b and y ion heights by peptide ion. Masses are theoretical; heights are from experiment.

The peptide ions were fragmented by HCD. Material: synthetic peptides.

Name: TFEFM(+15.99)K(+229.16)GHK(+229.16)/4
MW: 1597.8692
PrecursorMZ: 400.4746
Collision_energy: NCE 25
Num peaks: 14
249.123 16 b(2)
257.171 10 y(2)(2+)
285.682 4 y(3)(2+)
309.876 3 y(4)(3+)
358.888 9 y(5)(3+)
376.276 25 y(1)
407.911 31 y(6)(3+)
450.925 100 y(7)(3+)
464.311 11 y(4)(2+)
499.948 59 y(8)(3+)
513.335 12 y(2)
537.828 5 y(5)(2+)
570.356 9 y(3)
611.363 6 y(6)(2+)

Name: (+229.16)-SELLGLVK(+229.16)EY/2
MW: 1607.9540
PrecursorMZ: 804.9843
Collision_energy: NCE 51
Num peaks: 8
317.202 30 b(1)
446.245 100 b(2)
559.329 47 b(3)
668.382 5 y(3)
672.413 22 b(4)
729.434 38 b(5)
767.450 2 y(4)
842.518 6 b(6)

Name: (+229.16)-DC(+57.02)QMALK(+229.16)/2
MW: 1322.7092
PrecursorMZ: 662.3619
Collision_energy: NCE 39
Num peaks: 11
345.197 54 b(1)
376.276 100 y(1)
489.360 45 y(2)
505.228 18 b(2)
560.397 44 y(3)
633.286 31 b(3)
691.437 35 y(4)
764.327 55 b(4)
835.364 55 b(5)
948.448 34 b(6)
979.527 35 y(6)

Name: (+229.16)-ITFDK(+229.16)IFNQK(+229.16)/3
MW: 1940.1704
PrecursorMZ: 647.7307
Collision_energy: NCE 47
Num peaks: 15
343.254 97 b(1)
376.276 68 y(1)
444.302 55 b(2)
504.334 40 y(2)
532.331 24 b(5)(2+)
588.873 8 b(6)(2+)
591.370 12 b(3)
618.377 52 y(3)
662.407 7 b(7)(2+)
706.397 100 b(4)
719.429 4 b(8)(2+)
765.446 50 y(4)
799.969 4 y(9)(2+)
878.530 27 y(5)
1063.655 4 b(5)

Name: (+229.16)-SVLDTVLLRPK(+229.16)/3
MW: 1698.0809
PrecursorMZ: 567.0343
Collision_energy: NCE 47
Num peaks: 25
237.168 5 y(2)(2+)
317.202 38 b(1)
371.760 3 y(4)(2+)
376.276 33 y(1)
416.271 32 b(2)
428.303 2 y(5)(2+)
473.328 100 y(2)
528.361 20 y(7)(2+)
529.355 20 b(3)
585.874 3 y(8)(2+)
613.887 3 b(9)(2+)
629.430 4 y(3)
642.416 4 y(9)(2+)
644.382 63 b(4)
691.950 3 y(10)(2+)
742.514 4 y(4)
745.429 42 b(5)
844.498 17 b(6)
855.598 7 y(5)
954.666 3 y(6)
957.582 7 b(7)
1055.714 6 y(7)
1070.666 3 b(8)
1170.741 7 y(8)
1283.825 5 y(9)

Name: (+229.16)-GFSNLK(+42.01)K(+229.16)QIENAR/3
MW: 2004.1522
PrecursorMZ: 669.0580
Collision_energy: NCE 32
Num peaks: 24
175.119 93 y(1)
246.156 17 y(2)
287.192 21 b(1)
360.199 89 y(3)
434.260 22 b(2)
489.242 14 y(4)
521.292 18 b(3)
544.325 18 y(7)(2+)
602.326 20 y(5)
629.377 31 y(8)(2+)
635.335 61 b(4)
638.395 100 b(7)(2+)
685.919 18 y(9)(2+)
702.424 98 b(8)(2+)
730.384 43 y(6)
748.419 32 b(5)
758.966 67 b(9)(2+)
786.457 24 y(11)(2+)
823.488 83 b(10)(2+)
859.991 23 y(12)(2+)
880.509 41 b(11)(2+)
916.028 74 b(12)(2+)
918.525 15 b(6)
1087.642 17 y(7)

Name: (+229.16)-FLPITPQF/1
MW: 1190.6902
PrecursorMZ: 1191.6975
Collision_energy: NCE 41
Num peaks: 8
166.086 1 y(1)
294.145 2 y(2)
377.239 100 b(1)
391.198 6 y(3)
490.323 56 b(2)
492.245 1 y(4)
587.375 9 b(3)
700.460 6 b(4)

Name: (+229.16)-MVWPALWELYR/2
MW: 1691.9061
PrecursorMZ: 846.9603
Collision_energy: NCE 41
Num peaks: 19
175.119 37 y(1)
338.182 8 y(2)
361.211 100 b(1)
451.266 20 y(3)
460.279 65 b(2)
580.309 5 y(4)
646.358 36 b(3)
743.411 3 b(4)
766.388 8 y(5)
814.448 25 b(5)
879.472 5 y(6)
927.532 19 b(6)
950.509 6 y(7)
1047.562 37 y(8)
1113.612 3 b(7)
1233.641 16 y(9)
1242.654 3 b(8)
1332.710 11 y(10)
1518.802 2 b(10)

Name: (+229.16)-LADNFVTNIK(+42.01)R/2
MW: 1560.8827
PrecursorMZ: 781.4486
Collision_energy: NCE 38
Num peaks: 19
175.119 100 y(1)
343.254 92 b(1)
345.224 16 y(2)
414.291 33 b(2)
458.309 14 y(3)
529.318 89 b(3)
572.352 10 y(4)
643.361 39 b(4)
673.399 15 y(5)
772.468 21 y(6)
790.430 48 b(5)
889.498 22 b(6)
919.536 11 y(7)
990.546 11 b(7)
1033.579 58 y(8)
1104.589 19 b(8)
1148.606 15 y(9)
1217.673 9 b(9)
1219.643 32 y(10)

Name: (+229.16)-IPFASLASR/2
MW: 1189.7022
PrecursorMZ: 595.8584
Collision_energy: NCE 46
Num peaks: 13
175.119 73 y(1)
262.151 18 y(2)
333.188 18 y(3)
343.254 100 b(1)
440.307 6 b(2)
446.272 11 y(4)
533.304 10 y(5)
587.375 13 b(3)
604.341 21 y(6)
658.413 25 b(4)
745.445 22 b(5)
751.410 20 y(7)
848.462 94 y(8)